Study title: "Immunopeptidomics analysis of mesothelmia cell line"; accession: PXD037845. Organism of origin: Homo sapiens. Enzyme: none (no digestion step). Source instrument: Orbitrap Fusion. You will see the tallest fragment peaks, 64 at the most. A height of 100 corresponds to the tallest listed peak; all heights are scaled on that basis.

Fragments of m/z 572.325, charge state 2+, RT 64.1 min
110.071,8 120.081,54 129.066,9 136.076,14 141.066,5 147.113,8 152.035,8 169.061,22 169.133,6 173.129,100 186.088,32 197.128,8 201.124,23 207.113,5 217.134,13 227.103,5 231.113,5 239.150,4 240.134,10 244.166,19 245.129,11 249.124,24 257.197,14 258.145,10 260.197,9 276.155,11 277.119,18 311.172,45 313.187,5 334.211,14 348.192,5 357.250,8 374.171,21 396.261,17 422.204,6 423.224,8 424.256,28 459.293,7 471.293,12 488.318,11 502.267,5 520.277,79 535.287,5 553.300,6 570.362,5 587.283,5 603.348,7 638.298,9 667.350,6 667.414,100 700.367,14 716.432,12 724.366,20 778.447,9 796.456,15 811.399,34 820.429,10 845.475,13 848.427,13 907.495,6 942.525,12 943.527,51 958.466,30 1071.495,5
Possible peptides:
1) SIFEPVNLPK	0.99
Mods: none
Formula: C54H86N12O15
Monoisotopic mass: 1142.6336 Da
Bond coverage: 8 of 9
From protein: DmX-like protein 1 (DMXL1, Q9Y485)
Residues: 81-90
Residues the ladder does not order: S1-I2
Labelled peaks: 147.113 y1, 244.166 y2, 357.250 y3, 471.293 y4, 570.362 y5, 667.414 y6, 334.211 y6 2+, 796.456 y7, 943.527 y8, 201.124 b2, 348.192 b3, 778.447 y7-H2O, 173.129 a2, 311.172 internal PVN, 374.171 internal FEP, 424.256 internal PVNL, 120.081 immonium F
Likely also present: GQFSGFPFEK/2 at m/z 572.28, with 186.088 b2, 276.155 y2, 423.224 y3, 520.277 y4, 667.350 y5, 724.366 y6, 811.399 y7, 958.466 y8